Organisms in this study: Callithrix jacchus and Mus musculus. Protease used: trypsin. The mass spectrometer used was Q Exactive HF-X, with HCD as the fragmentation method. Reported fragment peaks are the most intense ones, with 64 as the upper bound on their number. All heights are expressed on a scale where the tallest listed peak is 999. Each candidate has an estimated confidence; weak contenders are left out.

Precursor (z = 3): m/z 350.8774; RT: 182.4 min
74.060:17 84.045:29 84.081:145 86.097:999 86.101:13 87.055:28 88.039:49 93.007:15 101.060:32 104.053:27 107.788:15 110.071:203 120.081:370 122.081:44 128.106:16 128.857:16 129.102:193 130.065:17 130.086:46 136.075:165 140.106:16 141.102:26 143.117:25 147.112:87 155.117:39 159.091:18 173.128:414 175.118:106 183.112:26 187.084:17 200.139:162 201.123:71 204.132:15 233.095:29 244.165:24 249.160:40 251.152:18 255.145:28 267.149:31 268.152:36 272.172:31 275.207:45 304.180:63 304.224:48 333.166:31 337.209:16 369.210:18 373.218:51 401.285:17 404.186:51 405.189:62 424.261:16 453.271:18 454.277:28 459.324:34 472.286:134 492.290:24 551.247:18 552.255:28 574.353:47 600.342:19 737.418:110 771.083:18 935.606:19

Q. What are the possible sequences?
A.
* LSLYDALKK (very strong)

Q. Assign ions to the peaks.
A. imm(L/I) at 86.097, a2 at 173.128, y1-H2O at 129.102, imm(Y) at 136.075, imm(K-NH3) at 84.081, y6 at 737.418, y1 at 147.112, b2 at 201.123, imm(D) at 88.039, y5 at 574.353, y1-NH3 at 130.086, y2 at 275.207, y4 at 459.324, b2-H2O at 183.112, y6²⁺ at 369.210, y1²⁺ at 74.060

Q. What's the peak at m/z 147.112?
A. m/z 147.112 is due to y1, that is, the last residue (K), charge 1+.

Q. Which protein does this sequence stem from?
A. Plectin (PLEC, A0A5F4WBT7, Callithrix jacchus), residues 3043 to 3051.